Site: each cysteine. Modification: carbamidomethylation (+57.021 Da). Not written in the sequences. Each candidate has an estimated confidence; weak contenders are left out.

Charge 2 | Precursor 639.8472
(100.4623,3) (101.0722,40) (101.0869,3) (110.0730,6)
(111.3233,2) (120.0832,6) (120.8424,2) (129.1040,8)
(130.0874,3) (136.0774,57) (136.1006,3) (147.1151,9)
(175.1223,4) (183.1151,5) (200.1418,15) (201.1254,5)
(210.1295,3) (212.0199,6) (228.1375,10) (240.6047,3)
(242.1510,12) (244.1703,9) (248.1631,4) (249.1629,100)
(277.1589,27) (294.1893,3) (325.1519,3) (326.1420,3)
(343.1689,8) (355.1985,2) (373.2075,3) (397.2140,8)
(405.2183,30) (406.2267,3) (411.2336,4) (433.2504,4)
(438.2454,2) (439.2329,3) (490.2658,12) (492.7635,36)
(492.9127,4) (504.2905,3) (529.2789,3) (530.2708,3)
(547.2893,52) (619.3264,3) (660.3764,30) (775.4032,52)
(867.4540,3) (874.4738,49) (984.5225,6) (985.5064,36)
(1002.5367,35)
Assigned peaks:
249.1629: a2
136.0774: immonium Y
775.4032: y8
547.2893: y6
874.4738: y9
101.0722: immonium Q
492.7635: y10-H2O^2
985.5064: y10-NH3
1002.5367: y10
405.2183: b3
660.3764: y7
277.1589: b2
200.1418: int. QV-CO
490.2658: y5
242.1510: int. IQ
228.1375: int. QV
147.1151: y1
129.1040: y1-H2O
984.5225: y10-H2O
248.1631: y2
433.2504: y4
530.2708: y6-NH3
504.2905: b4
130.0874: y1-NH3
529.2789: y6-H2O
Leading candidate: YIQVDIGGGQTK (99%)
PTMs: none
Chemical formula: C56H91N15O19
Monoisotopic mass: 1277.6616 Da
Precursor error: +14.3 ppm
Intensity explained: 85%
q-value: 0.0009
Source protein: Endoplasmic reticulum chaperone BiP (HSPA5, P11021)
Position in protein: 127-138
Species: Homo sapiens
Precursor neutral mass: 1277.680 Da
Specificity: one end was not made by the enzyme

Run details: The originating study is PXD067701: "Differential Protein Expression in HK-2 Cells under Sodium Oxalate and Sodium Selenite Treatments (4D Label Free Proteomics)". Sample origin: Homo sapiens. Recorded for this sample: strain: HK-2; material: cells; treatment: sodium oxalate. Cleavage enzyme: trypsin. Precursors were fragmented using HCD; instrument: Q Exactive.